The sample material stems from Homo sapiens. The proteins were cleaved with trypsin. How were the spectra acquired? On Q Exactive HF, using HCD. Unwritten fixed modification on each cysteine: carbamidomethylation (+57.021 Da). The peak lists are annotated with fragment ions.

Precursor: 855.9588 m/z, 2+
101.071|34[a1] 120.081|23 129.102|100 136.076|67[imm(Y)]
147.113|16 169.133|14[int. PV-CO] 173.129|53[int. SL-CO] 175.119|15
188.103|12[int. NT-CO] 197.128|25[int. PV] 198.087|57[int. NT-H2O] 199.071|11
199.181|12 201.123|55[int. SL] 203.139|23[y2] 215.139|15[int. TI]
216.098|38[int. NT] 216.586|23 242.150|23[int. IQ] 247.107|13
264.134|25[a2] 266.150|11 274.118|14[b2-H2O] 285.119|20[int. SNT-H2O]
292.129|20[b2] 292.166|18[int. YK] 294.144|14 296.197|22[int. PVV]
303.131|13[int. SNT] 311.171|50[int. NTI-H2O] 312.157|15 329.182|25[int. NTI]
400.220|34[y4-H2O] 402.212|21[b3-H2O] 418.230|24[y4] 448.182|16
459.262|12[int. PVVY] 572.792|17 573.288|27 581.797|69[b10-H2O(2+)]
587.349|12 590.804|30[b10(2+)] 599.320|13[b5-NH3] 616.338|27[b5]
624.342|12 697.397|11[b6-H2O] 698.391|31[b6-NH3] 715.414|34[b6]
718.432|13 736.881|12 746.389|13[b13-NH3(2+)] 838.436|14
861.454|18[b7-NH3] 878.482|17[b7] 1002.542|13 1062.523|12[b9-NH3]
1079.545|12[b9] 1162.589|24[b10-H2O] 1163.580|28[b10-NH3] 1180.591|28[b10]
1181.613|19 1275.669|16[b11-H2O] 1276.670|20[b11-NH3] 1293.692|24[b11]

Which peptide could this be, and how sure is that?
QYKPVVYSNTIQSLA
Estimated confidence: 0.99
Other contenders: n/a

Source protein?
Guanine nucleotide-binding protein G(o) subunit alpha (GNAO1, P09471), residues 68 to 82.

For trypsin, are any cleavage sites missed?
Missed sites: 0.

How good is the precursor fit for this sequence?
Theory gives m/z 855.9567; the error is then +2.5 ppm.

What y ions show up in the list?
y2 and y4.